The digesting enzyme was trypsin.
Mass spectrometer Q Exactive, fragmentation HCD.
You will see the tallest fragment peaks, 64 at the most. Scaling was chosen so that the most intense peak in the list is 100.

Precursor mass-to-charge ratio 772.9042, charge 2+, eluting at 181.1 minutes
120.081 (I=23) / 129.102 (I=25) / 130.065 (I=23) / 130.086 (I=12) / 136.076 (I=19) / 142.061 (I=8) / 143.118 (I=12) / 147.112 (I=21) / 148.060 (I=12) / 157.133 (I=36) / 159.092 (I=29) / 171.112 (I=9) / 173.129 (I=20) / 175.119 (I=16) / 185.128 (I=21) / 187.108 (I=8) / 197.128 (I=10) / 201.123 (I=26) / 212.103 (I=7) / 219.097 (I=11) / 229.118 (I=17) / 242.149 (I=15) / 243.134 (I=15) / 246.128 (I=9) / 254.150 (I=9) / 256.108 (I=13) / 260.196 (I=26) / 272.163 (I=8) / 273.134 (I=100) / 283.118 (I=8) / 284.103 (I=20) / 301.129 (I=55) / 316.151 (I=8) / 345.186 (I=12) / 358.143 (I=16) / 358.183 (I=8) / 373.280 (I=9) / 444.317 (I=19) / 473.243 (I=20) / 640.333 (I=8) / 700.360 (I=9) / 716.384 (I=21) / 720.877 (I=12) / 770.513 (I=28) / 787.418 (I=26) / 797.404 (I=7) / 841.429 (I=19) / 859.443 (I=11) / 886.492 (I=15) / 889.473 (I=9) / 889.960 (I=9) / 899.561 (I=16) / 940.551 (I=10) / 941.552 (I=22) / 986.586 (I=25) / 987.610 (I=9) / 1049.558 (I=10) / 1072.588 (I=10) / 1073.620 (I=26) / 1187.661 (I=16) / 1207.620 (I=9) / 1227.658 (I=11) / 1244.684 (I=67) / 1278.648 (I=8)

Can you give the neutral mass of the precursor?
1543.794 Da, i.e. (m/z − 1.00728) × 2.

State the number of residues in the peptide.
15 residues.

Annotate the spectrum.
y1 +K (147.112), y2 +L (260.196), y3 +I (373.280), y4 +A (444.317), y8 (770.513), y9 +E (899.561), y10 +S (986.586), y11 +S (1073.620), y12 +N (1187.661), y13 +G (1244.684), b2 +NW (301.129), y1-H2O (129.102), y1-NH3 (130.086), y13-NH3 (1227.658), b2-H2O (283.118), b2-NH3 (284.103), a2 (273.134), int(GL-CO) (143.118), int(AI-CO) (157.133), int(GL) (171.112), int(AI) (185.128), immonium W (159.092)

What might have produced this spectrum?
NWGNSSEGGLVAILK
Probability: 0.99
Alternatives: nothing close